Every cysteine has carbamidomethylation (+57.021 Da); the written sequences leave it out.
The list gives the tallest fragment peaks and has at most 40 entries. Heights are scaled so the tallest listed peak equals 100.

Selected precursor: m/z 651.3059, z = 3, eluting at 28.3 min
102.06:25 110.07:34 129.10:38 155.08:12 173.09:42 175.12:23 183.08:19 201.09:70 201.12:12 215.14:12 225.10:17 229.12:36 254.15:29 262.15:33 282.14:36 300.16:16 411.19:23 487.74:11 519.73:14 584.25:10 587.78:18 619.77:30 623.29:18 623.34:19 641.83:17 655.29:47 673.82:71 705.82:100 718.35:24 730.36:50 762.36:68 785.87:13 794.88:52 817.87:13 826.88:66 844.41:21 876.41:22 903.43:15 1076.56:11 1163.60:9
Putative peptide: EAVELTAAEM[+15.9949]RGTGEESR
ID confidence: confident, 99%
PTMs: oxidation on M10
Formula: C77H130N24O33S
Matched intensity: 80%
Backbone bonds with an ion: 10 of 17
Protein's organism: Homo sapiens
Neutral mass: 1950.896 Da
Annotated peaks:
175.12	y1
262.15	y2
519.73	y9^2
584.25	y10^2
619.77	y11^2
655.29	y12^2
705.82	y13^2
762.36	y14^2
826.88	y15^2
876.41	y16^2
201.09	b2
300.16	b3
487.74	y9-CH4SO^2
587.78	y11-CH4SO^2
623.29	y12-CH4SO^2
673.82	y13-CH4SO^2
730.36	y14-CH4SO^2
794.88	y15-CH4SO^2
817.87	y15-H2O^2
844.41	y16-CH4SO^2
183.08	b2-H2O
282.14	b3-H2O
411.19	b4-H2O
102.06	a1
173.09	a2
201.12	internal-VE-CO
215.14	internal-LT
229.12	internal-VE

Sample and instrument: The sample under study is from Homo sapiens. Fragmentation type: HCD.